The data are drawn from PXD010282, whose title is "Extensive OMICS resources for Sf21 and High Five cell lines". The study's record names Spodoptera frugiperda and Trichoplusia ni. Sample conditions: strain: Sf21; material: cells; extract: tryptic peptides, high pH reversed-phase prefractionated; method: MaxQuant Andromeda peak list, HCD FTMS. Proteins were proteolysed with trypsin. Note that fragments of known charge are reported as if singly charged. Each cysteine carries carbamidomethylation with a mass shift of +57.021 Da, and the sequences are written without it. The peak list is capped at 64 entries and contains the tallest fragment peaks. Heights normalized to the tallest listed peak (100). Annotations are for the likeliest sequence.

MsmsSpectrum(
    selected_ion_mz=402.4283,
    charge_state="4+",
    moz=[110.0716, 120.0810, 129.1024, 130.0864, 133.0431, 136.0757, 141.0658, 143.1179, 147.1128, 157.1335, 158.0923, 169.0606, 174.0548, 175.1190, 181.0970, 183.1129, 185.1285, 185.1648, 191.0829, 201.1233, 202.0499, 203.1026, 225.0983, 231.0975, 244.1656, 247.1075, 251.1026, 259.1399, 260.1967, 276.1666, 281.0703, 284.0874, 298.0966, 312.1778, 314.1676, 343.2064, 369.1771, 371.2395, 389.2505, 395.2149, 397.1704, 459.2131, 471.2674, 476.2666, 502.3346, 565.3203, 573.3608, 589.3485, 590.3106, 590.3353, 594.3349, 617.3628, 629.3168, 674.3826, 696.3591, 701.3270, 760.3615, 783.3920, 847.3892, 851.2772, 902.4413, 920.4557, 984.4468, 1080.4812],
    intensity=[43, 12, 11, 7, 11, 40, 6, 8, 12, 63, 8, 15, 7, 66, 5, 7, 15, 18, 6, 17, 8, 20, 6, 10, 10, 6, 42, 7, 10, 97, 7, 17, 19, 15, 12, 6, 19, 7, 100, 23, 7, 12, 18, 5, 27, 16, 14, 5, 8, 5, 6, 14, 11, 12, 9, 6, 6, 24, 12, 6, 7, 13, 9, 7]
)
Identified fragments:
110.0716: Imm-H
133.0431: Imm-C(cam)
136.0757: Imm-Y
157.1335: a2+
158.0923: y1-NH3+
175.1190: y1+
185.1285: b2+
312.1778: y2+
395.2149: y3-CH4SO+
459.2131: y3+
565.3203: y5-CH4SO+
629.3168: y5+
696.3591: y6-CH4SO+
760.3615: y6+
783.3920: y7-CH4SO+
847.3892: y7+
920.4557: y8-CH4SO+
984.4468: y8+
1080.4812: y9-CH4SO+
Peptide call: ALDYCHSMGIM(ox)HR (high, 99%)
Modified residues: oxidation on M11 | Mass error: -0.6 ppm | Intensity explained: 38% | Cleavages seen: 8 of 12 | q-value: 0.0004 | Residues the ladder does not order: A1-L2, D3-C5, G9-I10